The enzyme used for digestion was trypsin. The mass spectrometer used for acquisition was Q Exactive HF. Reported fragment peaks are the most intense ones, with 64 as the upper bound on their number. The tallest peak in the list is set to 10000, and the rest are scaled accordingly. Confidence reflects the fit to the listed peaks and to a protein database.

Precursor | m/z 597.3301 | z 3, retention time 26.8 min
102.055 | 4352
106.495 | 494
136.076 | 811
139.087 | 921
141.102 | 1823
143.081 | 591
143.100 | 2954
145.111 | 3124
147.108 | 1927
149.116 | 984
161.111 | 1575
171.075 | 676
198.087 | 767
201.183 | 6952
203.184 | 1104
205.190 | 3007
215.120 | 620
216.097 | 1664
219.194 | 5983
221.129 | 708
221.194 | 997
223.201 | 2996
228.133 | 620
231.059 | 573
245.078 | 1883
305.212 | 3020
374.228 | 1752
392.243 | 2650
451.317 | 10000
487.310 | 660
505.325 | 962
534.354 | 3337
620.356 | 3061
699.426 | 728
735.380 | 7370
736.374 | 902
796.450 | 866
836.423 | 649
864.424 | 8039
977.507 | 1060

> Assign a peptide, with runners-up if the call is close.
#1 (itraq8)-SLDDELNTFK(itraq8) (0.99)

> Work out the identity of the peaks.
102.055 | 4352 imm(E)
106.495 | 494 none
136.076 | 811 none
139.087 | 921 none
141.102 | 1823 none
143.081 | 591 none
143.100 | 2954 none
145.111 | 3124 none
147.108 | 1927 none
149.116 | 984 none
161.111 | 1575 none
171.075 | 676 none
198.087 | 767 none
201.183 | 6952 none
203.184 | 1104 none
205.190 | 3007 none
215.120 | 620 none
216.097 | 1664 none
219.194 | 5983 none
221.129 | 708 none
221.194 | 997 none
223.201 | 2996 none
228.133 | 620 none
231.059 | 573 none
245.078 | 1883 none
305.212 | 3020 whole tag
374.228 | 1752 none
392.243 | 2650 b1
451.317 | 10000 y1
487.310 | 660 b2-H2O
505.325 | 962 b2
534.354 | 3337 none
620.356 | 3061 b3
699.426 | 728 y3
735.380 | 7370 b4
736.374 | 902 none
796.450 | 866 y4-NH3
836.423 | 649 a5
864.424 | 8039 b5
977.507 | 1060 b6

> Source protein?
Septin (A0A3Q1F244), residues 388 to 397.

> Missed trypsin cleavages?
Zero.